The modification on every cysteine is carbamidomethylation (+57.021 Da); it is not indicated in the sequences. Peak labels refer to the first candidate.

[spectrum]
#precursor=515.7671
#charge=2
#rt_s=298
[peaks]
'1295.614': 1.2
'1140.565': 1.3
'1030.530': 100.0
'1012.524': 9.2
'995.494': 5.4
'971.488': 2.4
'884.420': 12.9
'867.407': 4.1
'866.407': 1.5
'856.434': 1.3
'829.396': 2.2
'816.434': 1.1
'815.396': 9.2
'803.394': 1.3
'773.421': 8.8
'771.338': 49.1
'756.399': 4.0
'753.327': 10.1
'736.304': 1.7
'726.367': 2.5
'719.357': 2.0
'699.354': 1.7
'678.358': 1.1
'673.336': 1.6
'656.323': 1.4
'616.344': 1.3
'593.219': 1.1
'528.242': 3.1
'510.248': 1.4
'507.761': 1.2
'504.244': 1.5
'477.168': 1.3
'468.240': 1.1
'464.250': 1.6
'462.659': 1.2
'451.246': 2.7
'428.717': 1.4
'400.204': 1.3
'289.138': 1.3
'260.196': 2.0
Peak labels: 260.196: y2 +IK, 773.421: y6, 451.246: y7 2+ +Q, 771.338: b6, 884.420: b7 +I, 756.399: y6-NH3, 510.248: b4-H2O, 753.327: b6-H2O, 866.407: b7-H2O, 867.407: b7-NH3, 1030.530: prec
Possible peptides:
- EQNRQDIK - 0.99
Formula: C41H71N15O16 | Theoretical neutral mass: 1029.5203 Da | From protein: Beta-adducin (Add2, Q9QYB8) | Protein's organism: Mus musculus | Measured neutral mass: 1029.520 Da | Order not fixed by the main ion series: N3-D6

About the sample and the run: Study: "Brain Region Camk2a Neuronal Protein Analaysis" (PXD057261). organism=Mus musculus. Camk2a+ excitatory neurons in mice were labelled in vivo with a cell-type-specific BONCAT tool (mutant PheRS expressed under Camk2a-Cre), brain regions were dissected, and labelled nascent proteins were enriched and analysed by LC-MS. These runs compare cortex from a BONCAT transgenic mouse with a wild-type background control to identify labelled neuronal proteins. Brain tissue sonicated in urea/SDS lysis buffer, lipid and nucleic acid removal, pre-clearing, enrichment of azide-labelled proteins on DBCO agarose beads, digestion, desalting; nanoElute C18 25 cm, 32 min gradient, timsTOF Pro DDA-PASEF. Digested with trypsin. The instrument in this experiment was timsTOF Pro.